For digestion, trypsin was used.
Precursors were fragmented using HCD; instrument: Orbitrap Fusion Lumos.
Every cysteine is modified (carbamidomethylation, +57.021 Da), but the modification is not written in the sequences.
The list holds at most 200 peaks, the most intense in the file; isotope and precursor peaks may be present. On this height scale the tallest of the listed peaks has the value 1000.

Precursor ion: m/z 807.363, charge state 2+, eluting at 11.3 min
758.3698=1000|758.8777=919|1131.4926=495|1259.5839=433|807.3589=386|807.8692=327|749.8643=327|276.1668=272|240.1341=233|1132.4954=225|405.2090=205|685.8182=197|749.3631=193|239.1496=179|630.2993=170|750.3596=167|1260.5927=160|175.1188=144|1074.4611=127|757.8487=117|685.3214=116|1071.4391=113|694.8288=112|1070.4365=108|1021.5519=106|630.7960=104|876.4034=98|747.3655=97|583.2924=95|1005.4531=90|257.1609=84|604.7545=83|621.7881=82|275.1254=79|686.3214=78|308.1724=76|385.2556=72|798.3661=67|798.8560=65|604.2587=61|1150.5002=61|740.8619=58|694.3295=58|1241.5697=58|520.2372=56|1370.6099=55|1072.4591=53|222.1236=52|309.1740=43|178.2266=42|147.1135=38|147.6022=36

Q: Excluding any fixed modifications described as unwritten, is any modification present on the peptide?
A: Yes, it carries phosphorylation on S5.

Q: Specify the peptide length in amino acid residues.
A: Residues: 13.

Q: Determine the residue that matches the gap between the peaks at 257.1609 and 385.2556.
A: Between the peaks lies a gap of 128.0947, matching lysine (K), for which the residue mass is 128.0950.

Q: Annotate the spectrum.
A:
175.1188 → y(1) +R
276.1668 → y(2) +T
405.2090 → y(3) +E
520.2372 → y(4) +D
747.3655 → y(6) +NL
876.4034 → y(7) +E
1005.4531 → y(8) +E
257.1609 → b(2) +KQ
385.2556 → b(3) +K
1074.4611 → y(9)-H3PO4
1131.4926 → y(10)-H3PO4
1259.5839 → y(11)-H3PO4
630.2993 → y(11)-H3PO4^2
694.3295 → y(12)-H3PO4^2
239.1496 → b(2)-H2O
240.1341 → b(2)-NH3
758.3698 → parent-H3PO4^2
798.8560 → parent-NH3^2
807.3589 → parent^2
630.7960 → y(11)-H3PO4^2 13C
758.8777 → parent-H3PO4^2 13C
1132.4954 → y(10)-H3PO4 13C
1260.5927 → y(11)-H3PO4 13C

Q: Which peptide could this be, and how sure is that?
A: KQKGS[+79.9663]EENLDETR
Match probability: 0.99
Runners-up: none